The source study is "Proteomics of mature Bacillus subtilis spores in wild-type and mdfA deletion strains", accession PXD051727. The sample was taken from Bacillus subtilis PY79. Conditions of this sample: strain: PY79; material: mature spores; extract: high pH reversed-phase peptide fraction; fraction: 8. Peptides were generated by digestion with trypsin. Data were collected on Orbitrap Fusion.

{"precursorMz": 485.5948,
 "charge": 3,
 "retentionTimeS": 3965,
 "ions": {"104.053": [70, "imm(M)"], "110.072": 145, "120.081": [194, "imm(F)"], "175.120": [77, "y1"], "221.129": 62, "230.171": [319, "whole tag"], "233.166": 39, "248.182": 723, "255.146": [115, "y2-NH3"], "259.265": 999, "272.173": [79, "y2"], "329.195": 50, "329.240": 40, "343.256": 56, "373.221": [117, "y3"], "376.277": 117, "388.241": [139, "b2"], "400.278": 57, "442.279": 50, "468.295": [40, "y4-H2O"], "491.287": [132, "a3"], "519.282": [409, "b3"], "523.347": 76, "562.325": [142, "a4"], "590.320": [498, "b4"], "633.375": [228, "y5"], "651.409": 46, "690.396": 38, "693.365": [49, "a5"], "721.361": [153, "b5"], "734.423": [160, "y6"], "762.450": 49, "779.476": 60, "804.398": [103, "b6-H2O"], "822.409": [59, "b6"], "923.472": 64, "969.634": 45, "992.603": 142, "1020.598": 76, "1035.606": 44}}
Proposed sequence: [+229.1629]-TGMAMTFITPR
Assignment confidence: 99%
Could also be: none close
Precursor error: +0.1 ppm
Share of listed intensity explained: 51%
Bonds covered: 8 of 10
Source protein: DEAD-box ATP-dependent RNA helicase CshA (cshA, P96614)
Protein's organism: Bacillus subtilis
Measured neutral mass: 1453.763 Da
Order taken from the database: T1-G2, F7-I8